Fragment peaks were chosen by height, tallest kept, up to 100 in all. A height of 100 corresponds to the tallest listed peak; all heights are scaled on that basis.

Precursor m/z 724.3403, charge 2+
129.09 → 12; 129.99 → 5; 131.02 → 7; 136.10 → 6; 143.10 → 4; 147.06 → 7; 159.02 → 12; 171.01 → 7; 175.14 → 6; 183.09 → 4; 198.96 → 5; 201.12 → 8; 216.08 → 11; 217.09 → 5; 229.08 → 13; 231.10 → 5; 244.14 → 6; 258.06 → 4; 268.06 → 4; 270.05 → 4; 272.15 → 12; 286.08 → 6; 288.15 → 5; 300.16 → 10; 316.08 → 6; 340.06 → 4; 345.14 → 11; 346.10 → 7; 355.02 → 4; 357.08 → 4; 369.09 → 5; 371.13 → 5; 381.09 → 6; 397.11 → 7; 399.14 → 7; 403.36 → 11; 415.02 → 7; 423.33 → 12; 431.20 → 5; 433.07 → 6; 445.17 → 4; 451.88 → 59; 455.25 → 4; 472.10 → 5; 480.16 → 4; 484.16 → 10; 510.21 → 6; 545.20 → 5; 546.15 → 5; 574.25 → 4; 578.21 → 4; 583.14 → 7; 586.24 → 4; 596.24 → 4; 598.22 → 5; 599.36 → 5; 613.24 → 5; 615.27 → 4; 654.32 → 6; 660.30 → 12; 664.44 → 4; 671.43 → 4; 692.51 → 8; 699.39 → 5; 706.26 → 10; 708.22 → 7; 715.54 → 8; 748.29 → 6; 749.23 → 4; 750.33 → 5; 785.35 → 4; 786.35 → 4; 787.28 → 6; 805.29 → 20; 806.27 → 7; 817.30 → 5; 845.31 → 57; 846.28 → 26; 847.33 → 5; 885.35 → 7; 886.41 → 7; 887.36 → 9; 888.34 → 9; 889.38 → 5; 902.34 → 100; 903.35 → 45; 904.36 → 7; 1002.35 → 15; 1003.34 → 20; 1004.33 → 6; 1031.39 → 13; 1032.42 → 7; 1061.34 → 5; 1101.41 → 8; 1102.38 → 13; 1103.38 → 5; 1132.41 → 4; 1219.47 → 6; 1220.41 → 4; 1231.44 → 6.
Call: IDSTEPPYSE(cam)PR - 70%; or anything else - 30%
Peaks accounted for: 136.10: immonium Y, 175.14: y1, 201.12: a2, 229.08: b2, 272.15: y2, 288.15: a3, 316.08: b3, 399.14: b4-H2O, 403.36: y6^2, 451.88: y7^2, 545.20: y4, 615.27: a6, 708.22: y5, 787.28: y6-H2O, 805.29: y6, 806.27: y6 13C, 902.34: y7, 1031.39: y8, 1032.42: y8 13C, 1132.41: y9, 1219.47: y10, 1220.41: y10 13C

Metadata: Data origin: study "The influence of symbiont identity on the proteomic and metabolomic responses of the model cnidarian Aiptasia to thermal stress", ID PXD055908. In terms of species, the sample is from Exaiptasia diaphana. Experimental condition: material: host tissue fraction (symbionts removed). Cleavage enzyme: trypsin. Measured on Orbitrap Fusion Lumos (HCD). Expect fragment mass errors of up to 0.5 m/z.